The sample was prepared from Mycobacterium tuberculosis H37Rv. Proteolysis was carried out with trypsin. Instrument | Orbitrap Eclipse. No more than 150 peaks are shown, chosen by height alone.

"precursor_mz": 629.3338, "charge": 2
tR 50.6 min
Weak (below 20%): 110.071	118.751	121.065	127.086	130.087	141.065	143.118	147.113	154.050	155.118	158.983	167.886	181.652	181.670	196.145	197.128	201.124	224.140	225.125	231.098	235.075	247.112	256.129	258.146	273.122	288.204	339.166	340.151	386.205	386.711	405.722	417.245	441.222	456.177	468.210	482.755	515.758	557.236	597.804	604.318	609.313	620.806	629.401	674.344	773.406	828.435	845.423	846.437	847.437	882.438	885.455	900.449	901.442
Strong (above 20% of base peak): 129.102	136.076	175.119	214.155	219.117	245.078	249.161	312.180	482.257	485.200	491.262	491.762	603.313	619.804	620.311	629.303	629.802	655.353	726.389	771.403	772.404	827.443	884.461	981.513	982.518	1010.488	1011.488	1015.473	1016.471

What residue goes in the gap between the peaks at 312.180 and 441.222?
The observed gap, 129.042, agrees with the residue mass of glutamate (E), 129.043.

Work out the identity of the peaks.
imm H 110.07 | imm Y 136.08 | y1 175.12 | a2 249.16 | int. PGT 256.13 | y2 312.18 | y3 441.22 | y9-H2O 2+ 482.26 | y9-H2O 2+ 13C 482.76 | y9 2+ 491.26 | y9 2+ 13C 491.76 | b6 603.31 | b6 13C 604.32 | y5 655.35 | y6 726.39 | y7 827.44 | y8 884.46 | y9 981.51 | y9 13C 982.52

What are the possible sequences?
- YLPGTATIEHR, 0.99

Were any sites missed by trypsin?
No.

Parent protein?
Conserved protein (Rv1598c, O06592), residues 39 to 49.

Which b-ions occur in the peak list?
b6.